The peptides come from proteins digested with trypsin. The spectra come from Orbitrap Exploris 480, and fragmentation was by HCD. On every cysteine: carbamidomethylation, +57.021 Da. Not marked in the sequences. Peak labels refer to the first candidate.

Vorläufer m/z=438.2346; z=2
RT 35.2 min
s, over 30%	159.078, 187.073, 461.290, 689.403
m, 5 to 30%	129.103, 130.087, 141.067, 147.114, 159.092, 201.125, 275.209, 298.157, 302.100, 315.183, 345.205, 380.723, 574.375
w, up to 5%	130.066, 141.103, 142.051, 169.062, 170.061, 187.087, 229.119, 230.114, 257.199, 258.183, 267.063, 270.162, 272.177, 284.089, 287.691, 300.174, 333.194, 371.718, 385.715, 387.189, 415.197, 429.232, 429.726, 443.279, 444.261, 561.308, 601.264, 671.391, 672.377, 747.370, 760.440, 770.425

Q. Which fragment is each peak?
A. {"y(1)": 147.114, "y(2)": 275.209, "y(3)": 461.290, "y(4)": 574.375, "y(4)²⁺": 287.691, "y(5)": 689.403, "y(5)²⁺": 345.205, "y(6)": 760.440, "y(6)²⁺": 380.723, "b(2)": 187.073, "b(3)": 302.100, "b(5)": 601.264, "y(1)-H2O": 129.103, "y(1)-NH3": 130.087, "y(2)-H2O": 257.199, "y(2)-NH3": 258.183, "y(3)-H2O": 443.279, "y(3)-NH3": 444.261, "y(5)-H2O": 671.391, "y(5)-NH3": 672.377, "y(6)-H2O²⁺": 371.718, "b(2)-H2O": 169.062, "b(3)-H2O": 284.089, "a(2)": 159.078, "precursor-H2O²⁺": 429.232, "precursor-NH3²⁺": 429.726, "int. DI-CO": 201.125, "int. DI": 229.119, "int. IW-CO": 272.177, "int. IW": 300.174, "int. WK": 315.183, "int. DIW": 415.197, "immonium W": 159.092}

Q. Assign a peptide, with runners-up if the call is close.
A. {"DADIWKK": "99%"}